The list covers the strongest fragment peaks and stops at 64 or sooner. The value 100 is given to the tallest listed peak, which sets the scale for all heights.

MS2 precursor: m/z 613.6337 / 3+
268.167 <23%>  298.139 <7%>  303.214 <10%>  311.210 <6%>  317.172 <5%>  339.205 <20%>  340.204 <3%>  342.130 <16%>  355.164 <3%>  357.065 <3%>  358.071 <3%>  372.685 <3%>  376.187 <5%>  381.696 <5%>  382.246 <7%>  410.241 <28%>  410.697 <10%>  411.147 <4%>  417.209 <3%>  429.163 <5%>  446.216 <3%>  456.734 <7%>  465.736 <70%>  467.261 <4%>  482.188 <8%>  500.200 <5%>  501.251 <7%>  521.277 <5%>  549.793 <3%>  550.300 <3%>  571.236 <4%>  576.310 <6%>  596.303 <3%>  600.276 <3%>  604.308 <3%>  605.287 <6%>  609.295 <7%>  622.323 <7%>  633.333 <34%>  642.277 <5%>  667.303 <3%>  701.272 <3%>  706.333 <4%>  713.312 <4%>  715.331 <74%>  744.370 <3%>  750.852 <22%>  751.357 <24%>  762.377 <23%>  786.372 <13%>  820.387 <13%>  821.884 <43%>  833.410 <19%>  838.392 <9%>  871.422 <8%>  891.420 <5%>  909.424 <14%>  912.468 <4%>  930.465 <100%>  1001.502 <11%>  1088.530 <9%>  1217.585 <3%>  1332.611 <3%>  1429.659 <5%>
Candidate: PVAAAPDESAPAEGGSEKR
How sure: confident
Also possible: n/a
Mods: none | Chemical formula: C76H123N23O30 | Calculated mass: 1837.8806 Da | Error: -0.7 ppm | Explained intensity: 89% | Bond coverage: 15 of 18 | From protein: Protein RecA (recA, Q1DCH8) | Residues: 338-356 | Measured neutral mass: 1837.879 Da | Residues the ladder does not order: G15-E17, K18-R19
Fragment matches:
268.167 <23%>(b3)  298.139 <7%>(internal PAE)  303.214 <10%>(y2)  311.210 <6%>(a4)  317.172 <5%>(y6^2+)  339.205 <20%>(b4)  340.204 <3%>(unknown)  342.130 <16%>(internal PDE)  355.164 <3%>(internal AAPD)  357.065 <3%>(unknown)  358.071 <3%>(unknown)  372.685 <3%>(y7-H2O^2+)  376.187 <5%>(unknown)  381.696 <5%>(y7^2+)  382.246 <7%>(a5)  410.241 <28%>(b5)  410.697 <10%>(unknown)  411.147 <4%>(unknown)  417.209 <3%>(y8^2+)  429.163 <5%>(internal PDES)  446.216 <3%>(unknown)  456.734 <7%>(y9-H2O^2+)  465.736 <70%>(y9^2+)  467.261 <4%>(unknown)  482.188 <8%>(unknown)  500.200 <5%>(internal PDESA)  501.251 <7%>(y10^2+)  521.277 <5%>(unknown)  549.793 <3%>(unknown)  550.300 <3%>(unknown)  571.236 <4%>(unknown)  576.310 <6%>(y5)  596.303 <3%>(unknown)  600.276 <3%>(y12-H2O^2+)  604.308 <3%>(b7-H2O)  605.287 <6%>(unknown)  609.295 <7%>(y12^2+)  622.323 <7%>(b7)  633.333 <34%>(y6)  642.277 <5%>(unknown)  667.303 <3%>(unknown)  701.272 <3%>(unknown)  706.333 <4%>(y14-H2O^2+)  713.312 <4%>(unknown)  715.331 <74%>(y14^2+)  744.370 <3%>(y7-H2O)  750.852 <22%>(y15^2+)  751.357 <24%>(b8)  762.377 <23%>(y7)  786.372 <13%>(y16^2+)  820.387 <13%>(b9-H2O)  821.884 <43%>(y17^2+)  833.410 <19%>(y8)  838.392 <9%>(b9)  871.422 <8%>(y18^2+)  891.420 <5%>(b10-H2O)  909.424 <14%>(b10)  912.468 <4%>(y9-H2O)  930.465 <100%>(y9)  1001.502 <11%>(y10)  1088.530 <9%>(y11)  1217.585 <3%>(y12)  1332.611 <3%>(y13)  1429.659 <5%>(y14)

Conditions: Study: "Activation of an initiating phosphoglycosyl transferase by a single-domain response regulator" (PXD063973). Sample organism: Myxococcus xanthus DK 1622. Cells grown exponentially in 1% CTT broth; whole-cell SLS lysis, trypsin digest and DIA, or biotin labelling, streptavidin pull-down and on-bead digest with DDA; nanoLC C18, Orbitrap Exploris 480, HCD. Experimental condition: strain: DK1622 background; material: cells. For digestion, trypsin was used. Tandem mass spectra were obtained on Orbitrap Exploris 480 by means of HCD fragmentation.